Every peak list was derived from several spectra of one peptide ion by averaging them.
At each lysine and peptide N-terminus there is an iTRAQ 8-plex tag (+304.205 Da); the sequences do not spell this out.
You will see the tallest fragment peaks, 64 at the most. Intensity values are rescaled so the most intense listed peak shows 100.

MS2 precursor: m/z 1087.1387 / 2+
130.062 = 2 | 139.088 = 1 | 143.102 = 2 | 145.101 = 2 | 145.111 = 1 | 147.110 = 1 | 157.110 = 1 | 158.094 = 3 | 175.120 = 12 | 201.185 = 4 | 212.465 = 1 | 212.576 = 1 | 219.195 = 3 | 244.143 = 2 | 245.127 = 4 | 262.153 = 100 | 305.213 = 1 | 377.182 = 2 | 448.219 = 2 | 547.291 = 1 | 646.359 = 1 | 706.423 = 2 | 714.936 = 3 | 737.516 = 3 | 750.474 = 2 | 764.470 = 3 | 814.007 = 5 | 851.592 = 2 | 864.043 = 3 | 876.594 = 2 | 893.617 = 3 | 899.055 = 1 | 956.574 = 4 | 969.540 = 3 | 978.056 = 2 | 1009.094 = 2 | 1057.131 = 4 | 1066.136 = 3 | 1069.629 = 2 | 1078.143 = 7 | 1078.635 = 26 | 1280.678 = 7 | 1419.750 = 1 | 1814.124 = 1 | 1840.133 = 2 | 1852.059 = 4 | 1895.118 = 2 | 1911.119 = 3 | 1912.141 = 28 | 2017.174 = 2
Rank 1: KRPFYQVVVADSR
Confidence: 0.99
Chemical formula: C85[13C]14H161N27[15N]2O25 | Protein: Small ribosomal subunit protein bS16 (rpsP, P0A7T3) | Position in protein: 13-25
Fragment matches:
262.153  y2+
1912.141  b11+
1078.635  precursor-NH3++
175.120  y1+
1280.678  y11+
1078.143  precursor-H2O++
814.007  b8++
245.127  y2-NH3+
956.574  b11++
764.470  b7++
737.516  b1+
158.094  y1-NH3+
893.617  b2+
714.936  b6++
377.182  y3+
1895.118  b11-NH3+
448.219  y4+
244.143  y2-H2O+
876.594  b2-NH3+
706.423  b6-NH3++
1419.750  y12-NH3+
305.213  whole tag
547.291  y5+
646.359  y6+
157.110  y1-H2O+
899.055  b10++

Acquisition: Material from Escherichia coli was analysed. The peptide ions were fragmented by HCD.